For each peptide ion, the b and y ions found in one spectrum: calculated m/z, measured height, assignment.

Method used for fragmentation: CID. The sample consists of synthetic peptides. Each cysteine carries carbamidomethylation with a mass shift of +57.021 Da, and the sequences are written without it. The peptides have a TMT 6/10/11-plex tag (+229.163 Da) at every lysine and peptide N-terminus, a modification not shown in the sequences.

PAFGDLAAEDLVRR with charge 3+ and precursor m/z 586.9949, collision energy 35
175.1190 50 y1+
272.1899 290 y4++
329.7034 100 y5++
331.2201 20 y2+
394.2247 20 y6++
398.2601 40 b2+
430.2885 70 y3+
465.2618 40 y8++
521.8038 999 y9++
543.3726 70 y4+
545.3285 60 b3+
579.3173 30 y10++
602.3500 20 b4+
607.8280 20 y11++
658.3995 40 y5+
681.3622 50 y12++
716.8808 50 y13++
717.3769 599 b5+
787.4421 20 y6+
792.9328 509 b13++
830.4610 120 b6+
858.4792 10 y7+
901.4981 80 b7+
972.5352 30 b8+
1042.6003 10 y9+
1101.5778 40 b9+
1216.6047 100 b10+
1428.7572 10 b12+

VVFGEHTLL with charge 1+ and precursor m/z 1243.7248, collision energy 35
428.3070 120 b2+
483.2926 20 y4+
575.3754 190 b3+
632.3969 160 b4+
669.3566 30 y6+
761.4395 829 b5+
816.4250 120 y7+
898.4984 699 b6+
915.4935 210 y8+
999.5461 889 b7+
1112.6301 999 b8+

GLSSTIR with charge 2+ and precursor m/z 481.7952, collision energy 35
175.1190 619 y1+
287.1917 90 b1+
288.2030 80 y2+
389.2507 30 y3+
400.2757 160 b2+
476.2827 60 y4+
487.3078 130 b3+
563.3148 160 y5+
574.3398 180 b4+
675.3875 999 b5+
676.3988 350 y6+
788.4716 579 b6+

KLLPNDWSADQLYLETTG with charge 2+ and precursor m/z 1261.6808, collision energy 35
407.1772 20 y4+
520.2613 10 y5+
587.4281 210 b1+
683.3246 30 y6+
700.5121 240 b2+
742.4373 40 b9++
799.9507 769 b10++
813.5963 649 b3+
863.9800 549 b11++
910.6490 10 b4+
920.5221 839 b12++
924.4673 30 y8+
1002.0538 709 b13++
1024.6919 80 b5+
1058.5958 839 b14++
1123.1171 509 b15++
1139.7189 999 b6+
1173.6409 140 b16++
1197.5634 30 y11+
1224.1648 20 b17++
1325.7982 150 b7+
1383.6427 90 y12+
1412.8302 110 b8+
1483.8673 130 b9+
1598.8943 320 b10+
1709.7654 90 y15+
1726.9529 100 b11+
1822.8494 20 y16+
1840.0369 150 b12+

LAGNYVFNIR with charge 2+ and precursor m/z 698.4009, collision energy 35
288.2030 40 y2+
343.2543 440 b1+
402.2459 50 y3+
414.2914 250 b2+
463.2481 10 y7++
471.3128 120 b3+
491.7589 10 y8++
527.2775 50 y9++
549.3143 160 y4+
585.3558 350 b4+
648.3828 250 y5+
748.4191 539 b5+
811.4461 190 y6+
847.4875 759 b6+
925.4890 160 y7+
982.5105 529 y8+
994.5559 280 b7+
1053.5476 999 y9+
1108.5989 420 b8+
1221.6830 260 b9+

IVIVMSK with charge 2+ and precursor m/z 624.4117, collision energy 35
343.2543 739 b1+
376.2757 200 y1+
442.3227 839 b2+
463.3078 430 y2+
555.4067 729 b3+
594.3483 739 y3+
654.4752 529 b4+
693.4167 869 y4+
785.5156 230 b5+
806.5007 839 y5+
872.5477 100 b6+
905.5692 999 y6+

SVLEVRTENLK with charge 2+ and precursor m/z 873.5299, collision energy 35
317.2022 131 b1+
376.2757 494 y1+
416.2707 303 b2+
417.2502 30 y5++
489.3598 242 y2+
495.3007 30 y6++
529.3547 333 b3+
544.8349 777 y7++
572.3322 81 b8++
603.4027 646 y3+
609.3562 20 y8++
629.3536 242 b9++
658.3973 999 b4+
665.8983 111 y9++
685.8957 131 b10++
715.4324 212 y10++
732.4453 141 y4+
757.4657 404 b5+
833.4930 515 y5+
913.5668 192 b6+
989.5941 222 y6+
1014.6145 71 b7+
1088.6625 868 y7+
1143.6571 555 b8+
1217.7051 202 y8+
1257.7001 222 b9+
1330.7892 282 y9+
1370.7841 373 b10+
1429.8575 121 y10+

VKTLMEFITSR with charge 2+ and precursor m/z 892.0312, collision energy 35
329.2386 60 b1+
363.1987 40 y3+
376.7005 140 y6++
442.2207 20 y7++
476.2827 30 y4+
516.3380 110 b5++
580.8593 759 b6++
623.3511 509 y5+
654.3935 999 b7++
686.4965 200 b2+
710.9355 300 b8++
727.9156 290 y10++
752.3937 300 y6+
761.4594 230 b9++
787.5442 130 b3+
804.9754 160 b10++
900.6282 100 b4+
996.5182 130 y8+
1031.6687 200 b5+
1097.5659 230 y9+
1160.7113 490 b6+
1307.7798 200 b7+
1420.8638 140 b8+
1454.8239 200 y10+
1521.9115 40 b9+
1608.9435 110 b10+

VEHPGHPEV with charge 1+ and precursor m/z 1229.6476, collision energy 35
458.2812 180 b2+
481.2405 30 y4+
538.2620 30 y5+
595.3401 420 b3+
635.3148 300 y6+
692.3929 30 b4+
749.4144 120 b5+
772.3737 130 y7+
886.4733 999 b6+
901.4163 40 y8+
983.5260 20 b7+
1112.5686 210 b8+

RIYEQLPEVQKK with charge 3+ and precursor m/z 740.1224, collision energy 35
331.7130 10 b3++
367.2704 31 y2++
376.2757 135 y1+
386.2713 73 b1+
396.2343 52 b4++
431.2997 62 y3++
460.2636 135 b5++
480.8340 291 y4++
499.3554 21 b2+
516.8056 83 b6++
545.3552 10 y5++
565.3320 42 b7++
593.8817 406 y6++
629.8533 135 b8++
650.4236 73 y7++
662.4187 52 b3+
679.3875 52 b9++
714.4529 229 y8++
733.5336 73 y2+
778.9742 52 y9++
791.4613 177 b4+
860.5059 94 y10++
861.5922 125 y3+
917.0479 208 y11++
919.5199 94 b5+
922.0457 104 b11++
960.6606 62 y4+
1032.6040 999 b6+
1089.7032 31 y5+
1186.7560 198 y6+
1258.6993 146 b8+
1299.8401 10 y7+
1357.7677 31 b9+
1485.8263 21 b10+

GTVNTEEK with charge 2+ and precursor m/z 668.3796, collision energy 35
287.1917 170 b1+
376.2757 839 y1+
388.2393 380 b2+
474.7636 20 y6++
487.3078 549 b3+
505.3183 999 y2+
525.2875 20 y7++
601.3507 519 b4+
634.3609 380 y3+
702.3984 250 b5+
735.4086 450 y4+
831.4410 889 b6+
849.4515 919 y5+
948.5200 390 y6+
960.4836 759 b7+
1049.5676 190 y7+

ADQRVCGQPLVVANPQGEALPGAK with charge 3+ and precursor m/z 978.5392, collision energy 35
376.2757 60 y1+
416.2343 120 b2+
447.3128 36 y2+
504.3343 36 y3+
550.3191 36 y9++
572.7902 36 b8++
598.8455 60 y10++
601.3871 662 y4+
621.3165 12 b9++
655.8669 36 y11++
677.8586 132 b10++
700.3940 48 b4+
714.4711 108 y5+
727.3928 72 b11++
776.9270 205 b12++
785.5082 132 y6+
799.4623 60 b5+
812.4456 277 b13++
869.4670 590 b14++
895.5223 120 y16++
914.5508 325 y7+
917.9934 96 b15++
959.4930 156 b6+
971.5723 36 y8+
1075.0547 96 b18++
1099.6309 36 y9+
1110.5732 301 b19++
1117.6118 24 y20++
1144.5730 144 b8+
1167.1154 999 b20++
1195.6625 48 y21++
1196.6836 265 y10+
1215.6417 48 b21++
1241.6259 36 b9+
1259.6917 253 y22++
1279.6710 72 b23++
1310.7266 108 y11+
1317.2052 24 y23++
1354.7098 60 b10+
1381.7637 48 y12+
1453.7783 60 b11+
1480.8322 24 y13+
1552.8467 36 b12+
1579.9005 36 y14+
1623.8838 24 b13+
1692.9846 12 y15+
1737.9268 96 b14+
1790.0374 24 y16+
1918.0959 12 y17+